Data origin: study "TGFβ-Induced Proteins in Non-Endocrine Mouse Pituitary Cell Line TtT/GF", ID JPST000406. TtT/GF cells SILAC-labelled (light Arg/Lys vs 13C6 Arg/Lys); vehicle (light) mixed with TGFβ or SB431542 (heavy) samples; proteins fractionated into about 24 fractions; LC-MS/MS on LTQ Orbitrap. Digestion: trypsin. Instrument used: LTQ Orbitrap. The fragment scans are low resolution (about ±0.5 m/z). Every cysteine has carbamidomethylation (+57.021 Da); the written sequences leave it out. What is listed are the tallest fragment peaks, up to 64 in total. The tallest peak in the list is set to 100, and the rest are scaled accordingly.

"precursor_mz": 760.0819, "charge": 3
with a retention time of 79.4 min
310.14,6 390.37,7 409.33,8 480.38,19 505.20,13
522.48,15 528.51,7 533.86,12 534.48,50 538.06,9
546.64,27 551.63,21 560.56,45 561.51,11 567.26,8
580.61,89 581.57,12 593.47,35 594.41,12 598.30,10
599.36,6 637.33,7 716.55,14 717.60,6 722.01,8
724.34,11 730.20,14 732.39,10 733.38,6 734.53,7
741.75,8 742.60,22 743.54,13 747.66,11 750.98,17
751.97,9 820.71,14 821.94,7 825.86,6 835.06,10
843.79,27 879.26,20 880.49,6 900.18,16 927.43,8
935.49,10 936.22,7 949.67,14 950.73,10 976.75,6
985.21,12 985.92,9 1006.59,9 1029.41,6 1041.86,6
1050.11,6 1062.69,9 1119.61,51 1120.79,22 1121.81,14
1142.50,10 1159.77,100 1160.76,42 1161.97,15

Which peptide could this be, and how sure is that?
SK[+6.0201]GDQPLCNIPIENILAVER[+6.0201] (firm)

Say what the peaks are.
409.33  y3
480.38  y4
522.48  b5
560.56  b10(2+)
580.61  y10(2+)
593.47  y5
594.41  y5+i
730.20  b13(2+)
732.39  b7
733.38  b7+i
820.71  y7
843.79  b15(2+)
879.26  y15(2+)
900.18  b16(2+)
935.49  b17(2+)
949.67  y8
950.73  y8+i
985.21  b18(2+)
1006.59  b9
1029.41  y18(2+)
1062.69  y9
1119.61  b10
1120.79  b10+i
1159.77  y10
1160.76  y10+i

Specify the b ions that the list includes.
b5, b7, b9, b10, b13, b15, b16, b17 and b18.

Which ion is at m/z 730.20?
Ion b13(2+) is the peak at m/z 730.20: the first 13 residues (SKGDQPLCNIPIE), charge 2+.

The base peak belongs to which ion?
m/z 1159.77 represents y10, namely the last 10 residues (PIENILAVER), charge 1+.